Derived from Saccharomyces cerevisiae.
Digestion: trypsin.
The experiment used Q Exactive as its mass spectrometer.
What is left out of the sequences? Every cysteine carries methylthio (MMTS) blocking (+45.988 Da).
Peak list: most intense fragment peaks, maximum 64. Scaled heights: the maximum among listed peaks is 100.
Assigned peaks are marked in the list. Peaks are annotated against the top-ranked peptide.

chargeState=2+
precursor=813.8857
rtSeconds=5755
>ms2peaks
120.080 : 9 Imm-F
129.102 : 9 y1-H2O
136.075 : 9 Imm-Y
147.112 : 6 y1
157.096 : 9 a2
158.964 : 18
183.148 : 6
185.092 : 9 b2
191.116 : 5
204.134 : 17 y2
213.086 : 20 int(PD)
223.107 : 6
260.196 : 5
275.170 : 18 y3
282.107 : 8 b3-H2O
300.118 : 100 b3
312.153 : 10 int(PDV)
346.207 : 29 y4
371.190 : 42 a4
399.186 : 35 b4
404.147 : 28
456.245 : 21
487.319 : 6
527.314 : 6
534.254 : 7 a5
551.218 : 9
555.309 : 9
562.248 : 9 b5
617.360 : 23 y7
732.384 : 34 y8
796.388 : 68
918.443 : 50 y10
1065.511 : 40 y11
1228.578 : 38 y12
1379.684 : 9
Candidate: SPDVYFGEN(+0.98)GTIAAGK
Confidence: high, 99%
Elemental formula: C72H107N17O26 | Calculated mass: 1625.7573 Da | Error: -0.3 ppm | Share of listed intensity explained: 73% | Backbone bonds with an ion: 11 of 15 | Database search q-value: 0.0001 | From protein: eIF-2-alpha kinase activator GCN1 (GCN1, P33892) | Protein positions: 2465-2480 | Observed mass: 1625.757 Da | Order not fixed by the main ion series: S1-P2, G7-E8, G10-I12